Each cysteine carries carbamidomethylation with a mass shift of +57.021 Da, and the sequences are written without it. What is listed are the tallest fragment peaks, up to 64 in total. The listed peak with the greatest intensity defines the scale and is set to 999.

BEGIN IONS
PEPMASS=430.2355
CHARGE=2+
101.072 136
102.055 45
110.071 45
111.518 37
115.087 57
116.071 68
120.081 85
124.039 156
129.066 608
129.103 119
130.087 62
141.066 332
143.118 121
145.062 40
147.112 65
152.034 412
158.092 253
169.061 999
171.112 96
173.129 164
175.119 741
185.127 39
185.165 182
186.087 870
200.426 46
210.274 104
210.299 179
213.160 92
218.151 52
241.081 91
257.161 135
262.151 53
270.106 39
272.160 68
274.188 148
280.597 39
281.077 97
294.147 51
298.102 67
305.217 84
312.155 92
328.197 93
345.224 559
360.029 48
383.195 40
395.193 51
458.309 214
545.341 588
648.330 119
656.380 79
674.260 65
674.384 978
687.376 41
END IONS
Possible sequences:
  GQESIAVR (prob. 99%)
Mods: none; Formula: C35H62N12O13; Intensity explained: 62%; Cleavages seen: 6 of 7; Precursor neutral mass: 858.456 Da; Stretches of unproven order: G1-Q2
Peaks accounted for: 101.072 = Imm-Q, 102.055 = Imm-E, 143.118 = int AV-CO, 158.092 = a2, 169.061 = b2-NH3, 171.112 = int AV, 175.119 = y1, 185.127 = int IA, 186.087 = b2, 257.161 = y2-NH3, 272.160 = int SIA, 274.188 = y2, 298.102 = b3-NH3, 328.197 = y3-NH3, 345.224 = y3, 458.309 = y4, 545.341 = y5, 656.380 = y6-H2O, 674.384 = y6

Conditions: Sample source (organism): Cupriavidus necator H16. The proteins underwent trypsin digestion. The instrument used was Q Exactive HF. The peak lists were processed by MaxQuant, which moves fragments of known charge to their 1+ m/z.